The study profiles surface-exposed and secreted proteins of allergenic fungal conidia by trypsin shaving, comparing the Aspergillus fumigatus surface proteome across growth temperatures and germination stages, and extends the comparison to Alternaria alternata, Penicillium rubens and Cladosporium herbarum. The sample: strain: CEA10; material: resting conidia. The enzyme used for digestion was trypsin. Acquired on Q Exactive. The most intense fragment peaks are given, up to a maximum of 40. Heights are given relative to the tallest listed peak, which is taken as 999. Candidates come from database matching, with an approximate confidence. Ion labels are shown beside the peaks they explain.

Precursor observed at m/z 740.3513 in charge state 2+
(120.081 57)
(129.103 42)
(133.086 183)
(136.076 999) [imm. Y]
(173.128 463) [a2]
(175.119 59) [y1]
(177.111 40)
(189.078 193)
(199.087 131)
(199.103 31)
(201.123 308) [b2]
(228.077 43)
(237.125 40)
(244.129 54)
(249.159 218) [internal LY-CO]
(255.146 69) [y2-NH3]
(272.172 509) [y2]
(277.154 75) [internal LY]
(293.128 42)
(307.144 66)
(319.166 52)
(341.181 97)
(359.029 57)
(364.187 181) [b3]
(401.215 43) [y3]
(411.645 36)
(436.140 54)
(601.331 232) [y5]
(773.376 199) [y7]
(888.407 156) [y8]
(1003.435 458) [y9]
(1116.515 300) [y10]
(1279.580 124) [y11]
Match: SLYLDDGDSIEPR (prob. 99%)
Modified residues: none
Calculated mass: 1478.6889 Da
Mass error: -0.6 ppm
Intensity explained: 78%
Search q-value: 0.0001
Protein: Probable alpha/beta-glucosidase agdC (agdC, Q4WRH9)
Location: 796-808
Measured neutral mass: 1478.688 Da
Cleavage: one end was not made by the enzyme